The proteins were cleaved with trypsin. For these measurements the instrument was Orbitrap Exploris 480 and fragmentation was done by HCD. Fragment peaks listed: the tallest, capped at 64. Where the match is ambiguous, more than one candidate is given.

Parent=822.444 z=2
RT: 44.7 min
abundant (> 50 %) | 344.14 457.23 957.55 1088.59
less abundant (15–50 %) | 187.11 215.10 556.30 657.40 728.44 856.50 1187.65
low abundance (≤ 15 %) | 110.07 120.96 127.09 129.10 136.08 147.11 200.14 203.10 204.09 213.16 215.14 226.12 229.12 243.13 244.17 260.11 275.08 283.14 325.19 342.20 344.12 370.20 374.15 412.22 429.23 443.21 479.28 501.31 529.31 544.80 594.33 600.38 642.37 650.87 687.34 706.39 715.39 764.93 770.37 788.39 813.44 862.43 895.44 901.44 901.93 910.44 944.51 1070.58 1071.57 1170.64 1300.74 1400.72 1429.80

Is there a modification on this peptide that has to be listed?
No modifications to list.

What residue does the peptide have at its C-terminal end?
Lysine (K).

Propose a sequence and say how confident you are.
1. DVELVMTQAGVTRPK, 99%

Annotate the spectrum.
mz,ion
147.11,y1+
244.17,y2+
501.31,y4+
600.38,y5+
657.40,y6+
728.44,y7+
856.50,y8+
957.55,y9+
479.28,y9++
1088.59,y10+
544.80,y10++
1187.65,y11+
594.33,y11++
1300.74,y12+
650.87,y12++
1429.80,y13+
715.39,y13++
764.93,y14++
215.10,b2+
344.14,b3+
457.23,b4+
556.30,b5+
687.34,b6+
788.39,b7+
1400.72,b13+
129.10,y1-H2O+
1070.58,y10-H2O+
1071.57,y10-NH3+
1170.64,y11-NH3+
706.39,y13-H2O++
770.37,b7-H2O+
187.11,a2+
429.23,a4+
813.44,precursor-H2O++
213.16,int. LV
215.14,int. EL-CO
229.12,int. VE
243.13,int. EL
342.20,int. VEL

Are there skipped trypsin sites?
Zero missed sites.